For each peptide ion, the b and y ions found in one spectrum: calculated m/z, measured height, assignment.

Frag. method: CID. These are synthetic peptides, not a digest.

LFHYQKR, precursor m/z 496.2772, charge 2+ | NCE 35
175.1190: 80 = y1
261.1598: 20 = b2
303.2139: 30 = y2
366.2010: 999 = y5++
398.2187: 200 = b3
409.2214: 50 = b6++
431.2725: 120 = y3
439.7352: 310 = y6++
561.2820: 60 = b4
594.3358: 310 = y4
689.3406: 40 = b5
731.3947: 260 = y5
817.4355: 70 = b6
878.4631: 20 = y6

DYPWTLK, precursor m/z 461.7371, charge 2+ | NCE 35
279.0975: 350 = b2
322.6920: 200 = y5++
361.2445: 10 = y3
547.3239: 20 = y4
644.3766: 999 = y5

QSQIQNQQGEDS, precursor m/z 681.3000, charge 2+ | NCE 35
221.0768: 126 = y2
344.1565: 63 = b3
350.1194: 32 = y3
407.1409: 242 = y4
457.2405: 410 = b4
535.1995: 368 = y5
585.2991: 999 = b5
663.2580: 767 = y6
699.3420: 179 = b6
777.3010: 831 = y7
827.4006: 231 = b7
905.3596: 441 = y8
955.4592: 410 = b8
1012.4807: 32 = b9
1018.4436: 74 = y9
1141.5232: 273 = b10

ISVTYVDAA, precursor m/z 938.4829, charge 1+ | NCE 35
401.2395: 32 = b4
538.2507: 129 = y5
564.3028: 242 = b5
639.2985: 177 = y6
663.3712: 483 = b6
738.3668: 97 = y7
778.3981: 677 = b7
825.3989: 32 = y8
849.4352: 999 = b8

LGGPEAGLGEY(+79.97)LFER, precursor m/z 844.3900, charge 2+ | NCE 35
304.1616: 30 = y2
325.1870: 10 = b4
451.2299: 90 = y3
454.2296: 50 = b5
497.2075: 50 = y7++
525.2667: 170 = b6
553.7495: 30 = y8++
564.3140: 150 = y4
582.2882: 80 = b7
617.7788: 10 = y10++
682.3001: 20 = y11++
695.3723: 190 = b8
730.8265: 480 = y12++
752.3937: 40 = b9
759.3372: 450 = y13++
787.8480: 120 = y14++
807.3437: 170 = y5
881.4363: 50 = b10
936.3863: 90 = y6
993.4077: 999 = y7
1106.4918: 230 = y8
1124.4659: 40 = b11
1163.5133: 939 = y9
1234.5504: 330 = y10
1237.5500: 60 = b12
1363.5930: 20 = y11
1384.6184: 40 = b13
1513.6610: 40 = b14

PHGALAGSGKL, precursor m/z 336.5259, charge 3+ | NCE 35
132.1019: 10 = y1
202.6288: 70 = y4++
231.1396: 310 = y5++
238.6344: 140 = b5++
260.1969: 370 = y2
266.6581: 220 = y6++
274.1530: 999 = b6++
302.6637: 130 = b7++
317.2183: 160 = y3
323.2001: 50 = y7++
346.1797: 50 = b8++
363.1775: 90 = b4
404.2504: 160 = y4
438.7379: 70 = b10++
455.7589: 20 = y10++
461.2718: 500 = y5
476.2616: 400 = b5
532.3090: 80 = y6
547.2987: 210 = b6
604.3202: 20 = b7

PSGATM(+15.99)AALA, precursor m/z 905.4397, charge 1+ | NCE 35
414.1983: 20 = b5
561.2337: 50 = b6
593.2963: 10 = y6
632.2708: 170 = b7
703.3079: 410 = b8
721.3549: 20 = y8
816.3920: 999 = b9

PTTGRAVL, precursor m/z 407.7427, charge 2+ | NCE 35
132.1019: 70 = y1
199.1077: 260 = b2
231.1703: 20 = y2
257.1426: 30 = b5++
292.6612: 50 = b6++
300.1554: 70 = b3
308.6925: 20 = y6++
342.1954: 839 = b7++
359.2163: 30 = y7++
458.3085: 10 = y4
513.2780: 20 = b5
515.3300: 140 = y5
584.3151: 40 = b6
616.3777: 999 = y6
683.3835: 190 = b7
717.4254: 310 = y7